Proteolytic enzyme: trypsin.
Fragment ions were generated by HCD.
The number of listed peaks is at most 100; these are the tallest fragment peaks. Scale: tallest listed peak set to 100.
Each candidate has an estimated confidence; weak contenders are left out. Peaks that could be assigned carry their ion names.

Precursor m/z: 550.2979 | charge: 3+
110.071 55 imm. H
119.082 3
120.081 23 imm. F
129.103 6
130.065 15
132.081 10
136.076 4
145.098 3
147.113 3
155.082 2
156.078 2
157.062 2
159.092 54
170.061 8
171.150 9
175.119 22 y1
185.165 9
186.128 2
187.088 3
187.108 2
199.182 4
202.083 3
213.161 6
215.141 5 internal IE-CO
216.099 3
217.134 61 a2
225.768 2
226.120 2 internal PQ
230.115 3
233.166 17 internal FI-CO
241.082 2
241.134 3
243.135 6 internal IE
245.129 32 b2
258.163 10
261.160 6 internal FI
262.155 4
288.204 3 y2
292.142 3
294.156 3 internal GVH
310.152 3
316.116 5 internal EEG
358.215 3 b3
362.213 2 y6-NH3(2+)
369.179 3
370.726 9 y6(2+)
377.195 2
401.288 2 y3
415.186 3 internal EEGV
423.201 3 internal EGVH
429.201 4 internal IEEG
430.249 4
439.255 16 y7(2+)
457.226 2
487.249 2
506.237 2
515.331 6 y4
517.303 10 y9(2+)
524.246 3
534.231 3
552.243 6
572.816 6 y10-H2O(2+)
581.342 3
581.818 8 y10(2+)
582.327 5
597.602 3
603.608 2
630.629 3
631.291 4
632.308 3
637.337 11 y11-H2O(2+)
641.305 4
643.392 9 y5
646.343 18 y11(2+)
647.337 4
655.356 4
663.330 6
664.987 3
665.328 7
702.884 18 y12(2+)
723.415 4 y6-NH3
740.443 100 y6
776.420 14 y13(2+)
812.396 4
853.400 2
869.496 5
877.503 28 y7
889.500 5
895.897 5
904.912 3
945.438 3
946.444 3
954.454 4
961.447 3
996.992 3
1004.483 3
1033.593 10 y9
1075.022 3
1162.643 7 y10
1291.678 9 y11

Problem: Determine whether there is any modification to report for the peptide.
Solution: Negative.

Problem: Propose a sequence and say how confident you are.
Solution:
1. PFIEEGVHPQNLIR	99%

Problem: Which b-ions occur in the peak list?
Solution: b2 and b3.

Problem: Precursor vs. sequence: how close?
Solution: Expected m/z 550.2984; deviation -0.9 ppm.

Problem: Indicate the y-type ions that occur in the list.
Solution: y1, y2, y3, y4, y5, y6, y7, y9, y10, y11, y12 and y13.

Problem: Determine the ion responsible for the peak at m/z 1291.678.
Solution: m/z: 1291.678 | Ion: y11 | Description: the last 11 residues (EEGVHPQNLIR), charge 1+